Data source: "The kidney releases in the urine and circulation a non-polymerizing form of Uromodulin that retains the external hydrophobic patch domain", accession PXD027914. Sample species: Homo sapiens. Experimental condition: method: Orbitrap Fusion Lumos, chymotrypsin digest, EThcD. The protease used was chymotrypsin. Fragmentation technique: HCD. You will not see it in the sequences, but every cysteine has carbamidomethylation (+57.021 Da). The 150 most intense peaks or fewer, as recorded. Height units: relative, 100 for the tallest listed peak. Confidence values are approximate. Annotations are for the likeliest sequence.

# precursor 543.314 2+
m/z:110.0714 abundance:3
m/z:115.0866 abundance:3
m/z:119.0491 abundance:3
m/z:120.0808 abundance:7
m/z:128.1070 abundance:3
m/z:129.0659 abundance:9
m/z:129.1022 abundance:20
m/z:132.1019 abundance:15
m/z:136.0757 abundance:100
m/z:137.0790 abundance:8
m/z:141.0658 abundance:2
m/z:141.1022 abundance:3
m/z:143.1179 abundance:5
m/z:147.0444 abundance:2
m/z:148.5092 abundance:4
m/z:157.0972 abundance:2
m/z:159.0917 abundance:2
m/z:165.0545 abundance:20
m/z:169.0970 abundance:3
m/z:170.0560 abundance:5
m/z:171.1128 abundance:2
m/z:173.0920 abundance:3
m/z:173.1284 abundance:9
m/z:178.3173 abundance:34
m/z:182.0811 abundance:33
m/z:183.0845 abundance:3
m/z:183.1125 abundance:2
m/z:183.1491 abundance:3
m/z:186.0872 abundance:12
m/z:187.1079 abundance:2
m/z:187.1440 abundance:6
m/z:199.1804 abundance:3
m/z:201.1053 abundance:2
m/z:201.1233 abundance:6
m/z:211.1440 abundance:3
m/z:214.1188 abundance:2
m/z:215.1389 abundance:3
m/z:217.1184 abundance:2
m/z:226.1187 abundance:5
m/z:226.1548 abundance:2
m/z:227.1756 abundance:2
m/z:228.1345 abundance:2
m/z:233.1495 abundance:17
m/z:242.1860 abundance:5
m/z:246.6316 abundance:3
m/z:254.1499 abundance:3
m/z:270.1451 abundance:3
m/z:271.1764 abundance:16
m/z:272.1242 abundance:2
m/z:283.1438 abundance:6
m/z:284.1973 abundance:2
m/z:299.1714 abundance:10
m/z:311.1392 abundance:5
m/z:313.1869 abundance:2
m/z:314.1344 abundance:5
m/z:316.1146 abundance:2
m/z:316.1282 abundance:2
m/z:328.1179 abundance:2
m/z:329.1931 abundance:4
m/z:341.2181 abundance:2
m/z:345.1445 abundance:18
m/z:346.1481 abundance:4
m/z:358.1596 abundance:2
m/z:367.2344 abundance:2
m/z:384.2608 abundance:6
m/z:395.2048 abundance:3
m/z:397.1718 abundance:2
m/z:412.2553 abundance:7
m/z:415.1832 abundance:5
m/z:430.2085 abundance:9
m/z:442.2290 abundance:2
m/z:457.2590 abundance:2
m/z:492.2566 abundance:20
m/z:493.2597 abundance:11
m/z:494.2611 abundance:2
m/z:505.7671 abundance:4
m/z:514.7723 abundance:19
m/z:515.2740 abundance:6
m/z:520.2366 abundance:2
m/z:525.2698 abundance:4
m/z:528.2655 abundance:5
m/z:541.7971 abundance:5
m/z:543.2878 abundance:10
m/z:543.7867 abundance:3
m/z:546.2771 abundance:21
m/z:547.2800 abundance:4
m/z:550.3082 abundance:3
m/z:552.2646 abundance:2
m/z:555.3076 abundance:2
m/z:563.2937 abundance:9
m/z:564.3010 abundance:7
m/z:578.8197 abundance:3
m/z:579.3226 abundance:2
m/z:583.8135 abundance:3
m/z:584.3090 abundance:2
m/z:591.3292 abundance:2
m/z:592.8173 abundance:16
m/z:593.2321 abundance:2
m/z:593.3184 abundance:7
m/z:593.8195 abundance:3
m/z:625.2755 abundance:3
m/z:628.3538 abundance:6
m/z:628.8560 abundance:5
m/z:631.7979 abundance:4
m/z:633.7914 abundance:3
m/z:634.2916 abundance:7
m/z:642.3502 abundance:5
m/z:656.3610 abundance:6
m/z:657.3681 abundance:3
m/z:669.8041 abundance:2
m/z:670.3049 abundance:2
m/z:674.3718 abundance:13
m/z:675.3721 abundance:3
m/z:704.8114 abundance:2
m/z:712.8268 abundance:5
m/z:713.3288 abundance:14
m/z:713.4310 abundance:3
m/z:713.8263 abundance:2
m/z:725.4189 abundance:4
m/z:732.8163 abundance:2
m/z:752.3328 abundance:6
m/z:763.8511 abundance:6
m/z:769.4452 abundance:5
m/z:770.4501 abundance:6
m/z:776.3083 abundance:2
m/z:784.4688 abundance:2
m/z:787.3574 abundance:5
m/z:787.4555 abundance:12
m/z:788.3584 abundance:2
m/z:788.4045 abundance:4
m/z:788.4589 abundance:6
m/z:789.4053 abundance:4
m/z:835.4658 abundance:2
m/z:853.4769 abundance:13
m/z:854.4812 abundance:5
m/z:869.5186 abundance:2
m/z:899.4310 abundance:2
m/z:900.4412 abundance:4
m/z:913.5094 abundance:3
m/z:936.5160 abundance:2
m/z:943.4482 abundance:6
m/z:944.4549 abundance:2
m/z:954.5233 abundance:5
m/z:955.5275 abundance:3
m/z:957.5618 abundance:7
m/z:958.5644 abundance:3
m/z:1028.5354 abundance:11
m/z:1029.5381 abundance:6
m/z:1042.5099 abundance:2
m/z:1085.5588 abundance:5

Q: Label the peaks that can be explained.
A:
y1: 132.10
y2: 233.15
y5: 546.28
y6: 674.37
y7: 787.46
y9: 957.56
b2: 129.07
b3: 186.09
b4: 299.17
b5: 412.26
b9: 853.48
b10: 954.52
y2-18: 215.14
y5-18: 528.27
y6-18: 656.36
y7-18: 769.45
b9-18: 835.47
b10-18: 936.52
a4: 271.18
a5: 384.26
internal-GLL: 284.20
internal-KPS: 313.19
internal-PSE: 314.13
internal-PSET: 415.18
internal-KPSE: 442.23
y5 M+1: 547.28
y6-18 M+1: 657.37
y6 M+1: 675.37
y7 M+1: 788.46
b9 M+1: 854.48
b10 M+1: 955.53
y9 M+1: 958.56

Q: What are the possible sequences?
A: GAGLLKPSETL
ID confidence: 0.99
Competing matches: none

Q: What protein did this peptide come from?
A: Immunoglobulin heavy variable 4-34 (IGHV4-34, P06331), residues 34 to 44.

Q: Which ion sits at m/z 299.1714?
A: The ion b4 gives the peak at m/z 299.1714; it corresponds to the first 4 residues (GAGL), charge 1+.

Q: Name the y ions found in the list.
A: y1, y2, y5, y6, y7 and y9.